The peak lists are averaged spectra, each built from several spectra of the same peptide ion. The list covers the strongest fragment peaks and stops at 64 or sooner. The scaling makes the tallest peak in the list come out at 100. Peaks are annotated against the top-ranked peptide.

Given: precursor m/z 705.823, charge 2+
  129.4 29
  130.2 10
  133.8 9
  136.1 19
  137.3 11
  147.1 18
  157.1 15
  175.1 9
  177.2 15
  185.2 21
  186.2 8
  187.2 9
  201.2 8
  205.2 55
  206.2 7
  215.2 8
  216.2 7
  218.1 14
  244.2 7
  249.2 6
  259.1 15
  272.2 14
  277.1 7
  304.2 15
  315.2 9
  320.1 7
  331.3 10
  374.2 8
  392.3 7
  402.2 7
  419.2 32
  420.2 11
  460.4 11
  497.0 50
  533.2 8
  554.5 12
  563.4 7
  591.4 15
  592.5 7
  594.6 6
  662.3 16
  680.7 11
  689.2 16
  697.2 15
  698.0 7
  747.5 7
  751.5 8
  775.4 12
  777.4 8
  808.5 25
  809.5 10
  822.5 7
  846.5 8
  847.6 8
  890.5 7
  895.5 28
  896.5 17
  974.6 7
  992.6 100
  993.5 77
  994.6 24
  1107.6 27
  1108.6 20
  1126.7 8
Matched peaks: 147.1 -> y1, 177.2 -> a2, 187.2 -> b2-H2O, 201.2 -> y2-NH3, 205.2 -> b2, 218.1 -> y2, 304.2 -> b3, 331.3 -> y3, 419.2 -> b4, 420.2 -> b4 iso1, 460.4 -> y4, 497.0 -> y9++, 554.5 -> y10++, 591.4 -> y5, 592.5 -> y5 iso1, 751.5 -> y6, 808.5 -> y7, 809.5 -> y7 iso1, 895.5 -> y8, 896.5 -> y8 iso1, 974.6 -> y9-H2O, 992.6 -> y9, 993.5 -> y9 iso1, 1107.6 -> y10, 1108.6 -> y10 iso1
Peptide candidates:
  FGVDPSGC[Carbamidomethyl]MELAK (high)
Mods: carbamidomethylation on C8
Elemental formula: C60H95N15O20S2
Calculated monoisotopic mass: 1409.6319 Da
Intensity explained: 59%
Bond coverage: 11 of 12
Residues whose order the peaks leave open: F1-G2

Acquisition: The sample was obtained from Zea mays. Tandem mass spectra were obtained by HCD. Fragment tolerance: 0.5 m/z.